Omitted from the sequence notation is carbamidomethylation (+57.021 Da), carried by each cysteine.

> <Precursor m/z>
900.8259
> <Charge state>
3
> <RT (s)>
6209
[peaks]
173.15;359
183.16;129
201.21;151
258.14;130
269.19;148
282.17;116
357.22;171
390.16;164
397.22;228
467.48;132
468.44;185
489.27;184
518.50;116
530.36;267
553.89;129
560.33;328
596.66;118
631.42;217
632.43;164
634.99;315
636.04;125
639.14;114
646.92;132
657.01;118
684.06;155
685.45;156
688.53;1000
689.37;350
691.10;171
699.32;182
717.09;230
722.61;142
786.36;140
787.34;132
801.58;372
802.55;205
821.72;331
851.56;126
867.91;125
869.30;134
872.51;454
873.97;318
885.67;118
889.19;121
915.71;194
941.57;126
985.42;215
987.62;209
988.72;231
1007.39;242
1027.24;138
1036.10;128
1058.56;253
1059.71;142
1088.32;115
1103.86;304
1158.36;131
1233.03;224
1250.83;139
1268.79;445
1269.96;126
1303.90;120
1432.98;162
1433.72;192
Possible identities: {"SLGSAEKFKELIEPLADALGAAVGASR": "99%"}
Elemental formula: C119H198N32O39
Backbone bonds with an ion: 14 of 26
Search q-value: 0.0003
Measured neutral mass: 2699.456 Da
Residues whose order the peaks leave open: S1-L2, A5-I12, P14-L15, G24-R27
Peak annotations: a2 = 173.15; b2-H2O = 183.16; b2 = 201.21; b3 = 258.14; y4 = 390.16; y5 = 489.27; y6 = 560.33; y7 = 631.42; y14++ = 634.99; y8 = 688.53; y8 isotope = 689.37; y15++ = 699.32; b13++ = 717.09; y23+++ = 786.36; y9 = 801.58; y9 isotope = 802.55; b15++ = 821.72; y10 = 872.51; y11 = 987.62; b19++ = 1007.39; y12 = 1058.56; y12 isotope = 1059.71; y25++ = 1250.83; y14 = 1268.79; y14 isotope = 1269.96; b12 = 1303.90; b13 = 1432.98

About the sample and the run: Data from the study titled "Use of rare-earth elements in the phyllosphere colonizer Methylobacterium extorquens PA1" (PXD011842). The biological source of the sample is Methylorubrum extorquens PA1. The sample: strain: PA1; material: bacterial cells. The protein sample was treated with trypsin for digestion. Data were collected with HCD fragmentation on Orbitrap Fusion. MS2 resolution: low (0.5 m/z tolerance).